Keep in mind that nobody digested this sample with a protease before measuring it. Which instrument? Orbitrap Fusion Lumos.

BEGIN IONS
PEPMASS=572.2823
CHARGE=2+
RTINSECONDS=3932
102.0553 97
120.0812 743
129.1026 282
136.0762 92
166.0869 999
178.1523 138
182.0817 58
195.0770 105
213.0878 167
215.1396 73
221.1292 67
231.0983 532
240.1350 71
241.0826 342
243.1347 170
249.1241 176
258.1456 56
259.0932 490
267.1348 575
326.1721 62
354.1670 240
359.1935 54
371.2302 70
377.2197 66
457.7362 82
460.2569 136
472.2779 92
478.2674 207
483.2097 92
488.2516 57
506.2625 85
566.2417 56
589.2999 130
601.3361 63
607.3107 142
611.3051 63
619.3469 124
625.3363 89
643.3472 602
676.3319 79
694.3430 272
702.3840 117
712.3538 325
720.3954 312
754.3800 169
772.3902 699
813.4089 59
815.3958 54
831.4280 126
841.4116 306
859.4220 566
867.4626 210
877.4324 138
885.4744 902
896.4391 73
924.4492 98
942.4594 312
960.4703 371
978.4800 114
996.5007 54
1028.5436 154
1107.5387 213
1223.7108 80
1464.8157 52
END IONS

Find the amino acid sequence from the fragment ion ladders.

The precursor is at m/z 572.2823, its charge is 2+, and its neutral mass is 1142.550 Da.

y ladder, read from the C-terminal end, beginning with water plus a proton (19.018):
y1 166.0869: +147.0691 = F
y2 267.1348: +101.0479 = T
y? 643.3472: +376.2124 = an open gap
y? 772.3902: +129.0430 = E
y? 885.4744: +113.0842 = L/I
Interval from the last y ion to the full peptide (MH+): 258.08 = perhaps E + E

From the N-terminus, the b series, with one proton (1.007) as its origin:
b2 259.0932: +258.0859 = perhaps E + E
b? 877.4324: +618.3392 = an open gap
b? 978.4800: +101.0476 = T
Step from the last b ion to MH+ less water: 147.07 = F

Reading, N- to C-terminus: {258.0859}LE{376.2124}TF (unresolved stretches are given as masses). L stands for leucine or isoleucine, which have the same mass.

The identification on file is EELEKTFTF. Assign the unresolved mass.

EE weighs 258.085, for the gap of 258.0859.
KTF weighs 376.211, for the gap of 376.2124.
Calculated mass 1142.550 Da; observed 1142.550 Da.

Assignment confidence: almost certain
Matched peaks:
- 102.0553: a1
- 120.0812: Imm-F
- 166.0869: y1
- 215.1396: int EL-CO
- 231.0983: a2
- 240.1350: int EK-H2O
- 241.0826: b2-H2O
- 243.1347: int EL
- 249.1241: y2-H2O
- 258.1456: int EK
- 259.0932: b2
- 267.1348: y2
- 354.1670: b3-H2O
- 359.1935: int EKT
- 371.2302: int LEK
- 377.2197: int KTF
- 472.2779: int LEKT
- 478.2674: int KTFT
- 483.2097: b4-H2O
- 506.2625: int EKTF
- 611.3051: b5-H2O
- 625.3363: y5-H2O
- 643.3472: y5
- 712.3538: b6-H2O
- 754.3800: y6-H2O
- 772.3902: y6
- 859.4220: b7-H2O
- 867.4626: y7-H2O
- 877.4324: b7
- 885.4744: y7
- 960.4703: b8-H2O
- 978.4800: b8
- 996.5007: y8-H2O